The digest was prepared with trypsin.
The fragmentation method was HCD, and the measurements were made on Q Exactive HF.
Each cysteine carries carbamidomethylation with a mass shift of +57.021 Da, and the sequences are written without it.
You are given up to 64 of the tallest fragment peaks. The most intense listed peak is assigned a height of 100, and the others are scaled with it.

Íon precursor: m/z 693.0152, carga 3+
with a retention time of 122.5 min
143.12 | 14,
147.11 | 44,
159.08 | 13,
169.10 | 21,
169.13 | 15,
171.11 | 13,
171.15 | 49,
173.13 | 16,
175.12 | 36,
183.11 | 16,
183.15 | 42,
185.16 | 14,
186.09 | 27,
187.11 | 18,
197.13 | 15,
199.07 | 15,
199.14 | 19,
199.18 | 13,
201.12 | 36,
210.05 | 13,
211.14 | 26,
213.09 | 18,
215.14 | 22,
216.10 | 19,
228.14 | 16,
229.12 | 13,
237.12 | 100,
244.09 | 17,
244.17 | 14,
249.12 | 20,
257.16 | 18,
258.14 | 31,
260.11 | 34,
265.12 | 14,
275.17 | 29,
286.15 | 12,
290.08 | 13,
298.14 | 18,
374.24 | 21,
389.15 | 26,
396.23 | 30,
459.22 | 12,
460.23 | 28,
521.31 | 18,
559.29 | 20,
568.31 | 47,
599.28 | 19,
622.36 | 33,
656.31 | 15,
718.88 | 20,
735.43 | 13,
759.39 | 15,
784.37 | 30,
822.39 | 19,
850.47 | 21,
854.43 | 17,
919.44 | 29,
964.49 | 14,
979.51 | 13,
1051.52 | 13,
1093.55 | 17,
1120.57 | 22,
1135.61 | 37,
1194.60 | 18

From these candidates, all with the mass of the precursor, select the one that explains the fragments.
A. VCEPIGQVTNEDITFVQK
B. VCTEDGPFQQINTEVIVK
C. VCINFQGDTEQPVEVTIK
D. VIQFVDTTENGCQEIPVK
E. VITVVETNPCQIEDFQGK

A (VCEPIGQVTNEDITFVQK). Matching b and y ions: 15 for A, 2 for B, 2 for C, 1 for D and 2 for E.

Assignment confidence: confident, 99%
Marked peaks: 147.11 -> y1 | 257.16 -> y2-H2O | 258.14 -> y2-NH3 | 260.11 -> b2 | 275.17 -> y2 | 374.24 -> y3 | 389.15 -> b3 | 396.23 -> internal PIGQ | 521.31 -> y4 | 599.28 -> b5 | 622.36 -> y5 | 656.31 -> b6 | 735.43 -> y6 | 784.37 -> b7 | 850.47 -> y7 | 979.51 -> y8 | 1093.55 -> y9 | 1194.60 -> y10